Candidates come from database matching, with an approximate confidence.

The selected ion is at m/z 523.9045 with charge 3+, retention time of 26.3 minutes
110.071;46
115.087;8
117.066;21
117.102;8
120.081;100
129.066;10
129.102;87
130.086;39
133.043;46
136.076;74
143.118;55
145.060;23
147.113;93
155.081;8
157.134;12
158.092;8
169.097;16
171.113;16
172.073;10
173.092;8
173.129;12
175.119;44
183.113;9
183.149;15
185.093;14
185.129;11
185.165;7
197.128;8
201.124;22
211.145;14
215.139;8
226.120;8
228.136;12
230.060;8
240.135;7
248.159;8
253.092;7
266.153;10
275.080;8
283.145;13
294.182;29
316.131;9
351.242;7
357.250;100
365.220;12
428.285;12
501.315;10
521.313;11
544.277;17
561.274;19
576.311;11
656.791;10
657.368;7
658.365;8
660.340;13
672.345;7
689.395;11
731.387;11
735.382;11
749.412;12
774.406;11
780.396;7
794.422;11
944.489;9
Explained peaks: 147.113 (y_1); 294.182 (y_2); 544.277 (y_4); 657.368 (y_5); 794.422 (y_6); 656.791 (y_10²⁺); 145.060 (b_2); 129.102 (y_1-H2O); 130.086 (y_1-NH3); 240.135 (b_3-H2O); 117.066 (a_2); 110.071 (imm H); 120.081 (imm F); 133.043 (imm C(cam)); 136.076 (imm Y)
Sequence: SGLC[Carbamidomethyl]NEDHLSYFK
ID confidence: 99%
Modifications: carbamidomethylation on C4 | Molecular formula: C68H100N18O23S | Theoretical neutral mass: 1568.6929 Da | Error: -0.8 ppm | Intensity explained: 47% | Cleavages seen: 7 of 12 | From protein: E3 ubiquitin-protein ligase NEDD4 (NEDD4, P46934) | Observed mass: 1568.692 Da | Cleavage: one end was not made by the enzyme

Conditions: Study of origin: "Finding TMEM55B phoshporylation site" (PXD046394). The biological source of the sample is Homo sapiens. Experimental condition: strain: U2OS; material: cells; genotype: TMEM55B wild type-GFP expression (adenovirus); extract: GFP pull-down, gel band, chymotrypsin digest. Mass spectrometer: Orbitrap Fusion Lumos. Fragmentation method: HCD.